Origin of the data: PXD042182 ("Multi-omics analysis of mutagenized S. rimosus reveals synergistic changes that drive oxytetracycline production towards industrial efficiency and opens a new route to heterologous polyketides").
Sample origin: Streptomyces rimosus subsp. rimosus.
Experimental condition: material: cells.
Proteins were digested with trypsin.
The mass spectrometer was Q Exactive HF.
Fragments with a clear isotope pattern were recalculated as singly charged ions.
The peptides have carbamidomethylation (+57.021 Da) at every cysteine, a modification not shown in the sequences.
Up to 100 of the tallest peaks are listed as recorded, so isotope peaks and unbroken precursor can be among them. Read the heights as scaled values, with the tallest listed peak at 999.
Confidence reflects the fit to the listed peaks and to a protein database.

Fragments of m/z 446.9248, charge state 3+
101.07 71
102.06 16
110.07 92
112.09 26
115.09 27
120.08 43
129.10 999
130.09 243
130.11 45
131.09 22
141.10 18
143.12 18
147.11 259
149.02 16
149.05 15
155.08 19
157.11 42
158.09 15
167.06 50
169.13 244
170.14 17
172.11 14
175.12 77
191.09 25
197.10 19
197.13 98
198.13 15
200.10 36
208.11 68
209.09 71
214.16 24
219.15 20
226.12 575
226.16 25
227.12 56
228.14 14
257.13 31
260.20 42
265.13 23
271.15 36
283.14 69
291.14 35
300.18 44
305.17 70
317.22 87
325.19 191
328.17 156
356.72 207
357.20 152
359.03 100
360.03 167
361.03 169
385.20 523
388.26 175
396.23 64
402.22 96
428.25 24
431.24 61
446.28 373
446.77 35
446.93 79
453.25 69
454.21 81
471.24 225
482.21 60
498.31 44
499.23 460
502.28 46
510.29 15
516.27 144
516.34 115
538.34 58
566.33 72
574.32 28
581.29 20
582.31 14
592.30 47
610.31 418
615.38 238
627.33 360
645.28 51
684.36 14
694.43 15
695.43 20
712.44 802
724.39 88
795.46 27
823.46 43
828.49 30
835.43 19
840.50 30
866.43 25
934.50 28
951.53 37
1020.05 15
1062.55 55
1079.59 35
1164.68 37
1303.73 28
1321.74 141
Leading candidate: RGGGGNKPVQAGLK (firm)
Mods: none
Formula: C56H99N21O17
Calculated mass: 1337.7528 Da
Mass error: -0.2 ppm
From protein: F420-dependent glucose-6-phosphate dehydrogenase (fgd4, A0ABY3YWL5)
Residues: 202-215
Protein's organism: Streptomyces rimosus
Neutral mass: 1337.753 Da
Peak annotations: imm. Q at 101.07, imm. R-17 at 112.09, y1-18 at 129.10, y1-17 at 130.09, y1-18 M+1 at 130.11, y1-17 M+1 at 131.09, y1 at 147.11, internal PV-28 at 169.13, internal PV-28 M+1 at 170.14, internal QA-28 at 172.11, b2-17 at 197.10, internal PV at 197.13, internal QA at 200.10, internal KP at 226.16, internal VQ at 228.14, internal QAG at 257.13, y2 at 260.20, b3 at 271.15, a4 at 300.18, b7-18^2+ at 305.17, y3 at 317.22, internal PVQ at 325.19, b4 at 328.17, y7^2+ at 356.72, b5 at 385.20, y4 at 388.26, internal PVQA at 396.23, p^3+ at 446.93, internal PVQAG at 453.25, a6 at 471.24, b6-17 at 482.21, b6 at 499.23, internal PVQAGL at 566.33, b7-17 at 610.31, y6 at 615.38, b7 at 627.33, y7 at 712.44, b8 at 724.39, a9 at 795.46, b9 at 823.46, b12-17 at 1062.55